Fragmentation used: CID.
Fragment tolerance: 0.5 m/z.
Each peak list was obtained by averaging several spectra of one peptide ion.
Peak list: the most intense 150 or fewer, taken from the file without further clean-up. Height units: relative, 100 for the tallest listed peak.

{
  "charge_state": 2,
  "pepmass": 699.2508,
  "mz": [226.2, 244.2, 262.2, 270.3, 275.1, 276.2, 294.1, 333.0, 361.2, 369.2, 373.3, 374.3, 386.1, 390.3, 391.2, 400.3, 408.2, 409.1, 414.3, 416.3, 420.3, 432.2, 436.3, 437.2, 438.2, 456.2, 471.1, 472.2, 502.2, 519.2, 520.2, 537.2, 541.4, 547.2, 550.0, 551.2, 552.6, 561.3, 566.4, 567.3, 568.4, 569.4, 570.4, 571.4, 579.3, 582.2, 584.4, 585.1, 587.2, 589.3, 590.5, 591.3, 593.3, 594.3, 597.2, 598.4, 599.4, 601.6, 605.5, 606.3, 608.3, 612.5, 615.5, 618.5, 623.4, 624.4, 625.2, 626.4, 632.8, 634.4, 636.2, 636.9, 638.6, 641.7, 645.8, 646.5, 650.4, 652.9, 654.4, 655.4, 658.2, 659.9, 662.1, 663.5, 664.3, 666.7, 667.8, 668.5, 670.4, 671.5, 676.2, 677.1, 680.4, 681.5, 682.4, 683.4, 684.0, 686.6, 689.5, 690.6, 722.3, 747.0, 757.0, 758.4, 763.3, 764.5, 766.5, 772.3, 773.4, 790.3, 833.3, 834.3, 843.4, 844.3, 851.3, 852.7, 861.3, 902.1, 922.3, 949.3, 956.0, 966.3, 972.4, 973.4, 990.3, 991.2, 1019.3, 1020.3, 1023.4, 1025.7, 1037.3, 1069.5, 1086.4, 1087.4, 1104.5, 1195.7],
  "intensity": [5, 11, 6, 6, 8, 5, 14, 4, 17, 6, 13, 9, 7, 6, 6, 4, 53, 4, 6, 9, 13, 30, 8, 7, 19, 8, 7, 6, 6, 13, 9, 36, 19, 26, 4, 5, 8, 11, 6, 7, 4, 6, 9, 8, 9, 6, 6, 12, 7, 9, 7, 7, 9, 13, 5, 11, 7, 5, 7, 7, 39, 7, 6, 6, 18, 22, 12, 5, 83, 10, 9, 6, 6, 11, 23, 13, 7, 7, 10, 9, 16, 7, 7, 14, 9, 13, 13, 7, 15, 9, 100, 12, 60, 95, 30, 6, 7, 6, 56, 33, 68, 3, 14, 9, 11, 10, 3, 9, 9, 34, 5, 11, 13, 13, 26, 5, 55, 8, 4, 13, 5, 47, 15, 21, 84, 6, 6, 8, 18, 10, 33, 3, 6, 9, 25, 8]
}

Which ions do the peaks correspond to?
m/z 294.1: y2
m/z 408.2: y3
m/z 537.2: y4
m/z 608.3: y5
m/z 722.3: y6
m/z 851.3: y7
m/z 966.3: y8
m/z 1037.3: y9
m/z 262.2: b2
m/z 361.2: b3
m/z 432.2: b4
m/z 547.2: b5
m/z 676.2: b6
m/z 790.3: b7
m/z 861.3: b8
m/z 990.3: b9
m/z 1104.5: b10
m/z 834.3: y7-NH3
m/z 949.3: y8-NH3
m/z 1019.3: y9-H2O
m/z 1020.3: y9-NH3
m/z 658.2: b6-H2O
m/z 772.3: b7-H2O
m/z 843.4: b8-H2O
m/z 844.3: b8-NH3
m/z 972.4: b9-H2O
m/z 973.4: b9-NH3
m/z 1086.4: b10-H2O
m/z 1087.4: b10-NH3
m/z 519.2: a5 or y4-H2O
m/z 409.1: y3 13C
m/z 677.1: b6 13C
m/z 991.2: b9 13C

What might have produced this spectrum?
TC(cam)VADENAENC(cam)D
Conf.: almost certain

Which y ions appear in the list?
y2, y3, y4, y5, y6, y7, y8 and y9.

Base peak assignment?
It is b6 at m/z 676.2: the first 6 residues (TCVADE), charge 1+.

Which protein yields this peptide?
Albumin (Alb, P02770), residues 76 to 87.

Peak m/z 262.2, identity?
You are looking at b2 at m/z 262.2, which corresponds to the first 2 residues (TC), charge 1+.